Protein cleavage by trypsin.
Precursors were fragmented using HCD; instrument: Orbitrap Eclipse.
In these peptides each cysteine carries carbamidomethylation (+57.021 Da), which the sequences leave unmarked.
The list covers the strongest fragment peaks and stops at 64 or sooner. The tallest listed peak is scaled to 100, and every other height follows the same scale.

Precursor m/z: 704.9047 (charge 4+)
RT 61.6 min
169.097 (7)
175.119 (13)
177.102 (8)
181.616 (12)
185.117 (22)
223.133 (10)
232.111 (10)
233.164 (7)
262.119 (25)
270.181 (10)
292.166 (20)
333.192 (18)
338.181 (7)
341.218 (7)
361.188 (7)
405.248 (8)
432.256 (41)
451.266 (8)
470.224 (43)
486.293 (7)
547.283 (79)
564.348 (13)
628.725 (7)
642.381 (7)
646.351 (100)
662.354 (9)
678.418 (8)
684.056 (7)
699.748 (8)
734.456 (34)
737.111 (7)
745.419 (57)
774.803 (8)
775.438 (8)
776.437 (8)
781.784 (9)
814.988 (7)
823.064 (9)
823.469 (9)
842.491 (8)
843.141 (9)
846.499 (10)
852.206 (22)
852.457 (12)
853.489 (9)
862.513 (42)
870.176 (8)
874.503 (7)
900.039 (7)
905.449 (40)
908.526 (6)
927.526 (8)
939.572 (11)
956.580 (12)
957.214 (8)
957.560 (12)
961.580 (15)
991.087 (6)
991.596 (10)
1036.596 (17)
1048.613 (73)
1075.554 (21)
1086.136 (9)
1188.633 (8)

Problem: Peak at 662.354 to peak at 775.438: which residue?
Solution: The gap comes to 113.084. The residue that fits is leucine or isoleucine (L/I), residue mass 113.084.

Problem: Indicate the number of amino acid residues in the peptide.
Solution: 26 residues.

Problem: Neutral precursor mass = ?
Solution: 2815.590 Da, where the mass equals 4 times (m/z − 1.00728).

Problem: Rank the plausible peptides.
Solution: YKLAGEIVNKTLKAVIGLCVVDASVR
Probability correct: 0.99

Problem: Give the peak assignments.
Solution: y6+ = 646.351 | y5+ = 547.283 | y7+ = 745.419 | y4+ = 432.256 | y8+ = 905.449 | y10+ = 1075.554 | b2+ = 292.166 | b19++ = 1036.596 | y1+ = 175.119 | b18++ = 956.580 | internal-VIG = 270.181 | b6+ = 662.354 | b20++ = 1086.136 | y24+++ = 842.491 | y11+ = 1188.633 | b7+ = 775.438 | b3+ = 405.248 | b8+ = 874.503 | b15++ = 814.988 | b17++ = 900.039 | internal-AVIG = 341.218
Probably co-isolated: GFGVSVQGIIIYR/2 at m/z 704.90, with b3+ = 262.119 | y2+ = 338.181 | b4+ = 361.188 | y3+ = 451.266 | y4+ = 564.348 | y6+ = 734.456 | y7+ = 862.513 | y8+ = 961.580 | y9+ = 1048.613